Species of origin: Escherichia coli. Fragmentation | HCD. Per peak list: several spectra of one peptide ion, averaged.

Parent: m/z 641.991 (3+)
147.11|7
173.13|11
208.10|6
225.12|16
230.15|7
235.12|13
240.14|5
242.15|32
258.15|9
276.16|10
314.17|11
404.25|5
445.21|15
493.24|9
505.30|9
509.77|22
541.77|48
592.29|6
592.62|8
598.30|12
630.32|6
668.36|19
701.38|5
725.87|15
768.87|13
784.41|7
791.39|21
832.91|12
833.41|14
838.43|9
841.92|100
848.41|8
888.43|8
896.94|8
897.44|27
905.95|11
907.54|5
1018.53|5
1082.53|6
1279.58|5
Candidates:
  IQTMDNQADRFVTKEK (0.99)
Monoisotopic mass: 1922.9520 Da; Explained intensity: 58%; Backbone bonds with an ion: 10 of 15; Source protein: Modulator of FtsH protease HflC (hflC, P0ABC3); Position in protein: 69-84; Organism: Escherichia coli; Residues the ladder does not order: N6-D9, R10-V12
Fragment assignments: 147.11 is y1, 276.16 is y2, 404.25 is y3, 505.30 is y4, 907.54 is y7, 668.36 is y11++, 725.87 is y12++, 791.39 is y13++, 841.92 is y14++, 905.95 is y15++, 242.15 is b2, 258.15 is y2-H2O, 832.91 is y14-H2O++, 833.41 is y14-NH3++, 896.94 is y15-H2O++, 897.44 is y15-NH3++, 225.12 is b2-NH3, 230.15 is TK internal